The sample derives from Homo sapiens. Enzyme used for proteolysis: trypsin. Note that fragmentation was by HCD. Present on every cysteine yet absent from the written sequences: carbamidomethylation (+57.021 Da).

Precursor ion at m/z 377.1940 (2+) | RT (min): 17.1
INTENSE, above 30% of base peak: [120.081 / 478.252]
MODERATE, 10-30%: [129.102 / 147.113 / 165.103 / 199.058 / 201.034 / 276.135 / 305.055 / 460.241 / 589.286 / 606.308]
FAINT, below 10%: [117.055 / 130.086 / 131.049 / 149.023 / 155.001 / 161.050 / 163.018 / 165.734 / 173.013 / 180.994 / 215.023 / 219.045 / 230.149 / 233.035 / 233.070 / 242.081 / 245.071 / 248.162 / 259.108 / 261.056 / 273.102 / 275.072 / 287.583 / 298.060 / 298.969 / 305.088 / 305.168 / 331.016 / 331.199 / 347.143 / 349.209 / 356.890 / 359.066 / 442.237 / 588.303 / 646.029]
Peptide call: FQETTK
Confidence: very high
Elemental formula: C33H52N8O12; Explained intensity: 61%; Source protein: Protein FAM161B (FAM161B, Q96MY7); Taxon: Homo sapiens
Matched peaks: {"120.081": "imm(F)", "129.102": "y1-H2O", "130.086": "y1-NH3", "147.113": "y1", "230.149": "y2-H2O", "248.162": "y2", "259.108": "b2-NH3", "276.135": "b2", "331.199": "y3-H2O", "349.209": "y3", "460.241": "y4-H2O", "478.252": "y4", "588.303": "y5-H2O", "589.286": "y5-NH3", "606.308": "y5"}